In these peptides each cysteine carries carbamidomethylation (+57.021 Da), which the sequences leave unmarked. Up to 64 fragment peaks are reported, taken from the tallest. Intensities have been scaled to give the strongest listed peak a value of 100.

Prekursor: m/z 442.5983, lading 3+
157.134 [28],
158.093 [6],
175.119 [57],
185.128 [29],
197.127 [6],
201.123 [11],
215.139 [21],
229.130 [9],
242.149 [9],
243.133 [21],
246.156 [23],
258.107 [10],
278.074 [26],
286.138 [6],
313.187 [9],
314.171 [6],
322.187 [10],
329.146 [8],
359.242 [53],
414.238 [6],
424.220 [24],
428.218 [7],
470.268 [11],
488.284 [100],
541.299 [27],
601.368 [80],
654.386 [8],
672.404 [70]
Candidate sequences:
#1 VEGALAIALEIAR | 0.99
Mods: none; Molecular formula: C59H104N16O18; Theoretical neutral mass: 1324.7715 Da; Matched intensity: 87%; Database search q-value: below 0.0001; Precursor neutral mass: 1324.773 Da; Order not shown by the fragments: V1-G3, A4-L5
Assignments:
mz,ion
157.134,internal AL-CO
158.093,y(1)-NH3
175.119,y(1)
185.128,internal AL
201.123,a(2)
215.139,internal LE-CO
229.130,y(2)-NH3
242.149,internal GAL
243.133,internal LE
246.156,y(2)
258.107,internal EGA
286.138,b(3)
313.187,internal GALA
314.171,internal ALE
359.242,y(3)
470.268,b(5)
488.284,y(4)
541.299,b(6)
601.368,y(5)
654.386,b(7)
672.404,y(6)

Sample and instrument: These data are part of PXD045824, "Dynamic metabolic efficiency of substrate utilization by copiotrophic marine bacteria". The study covers Alteromonas macleodii and Ruegeria pomeroyi DSS-3. Recorded for this sample: strain: DSS-3; material: cells; medium: acetate. Digestion of the proteins employed trypsin. Acquired on Orbitrap Fusion.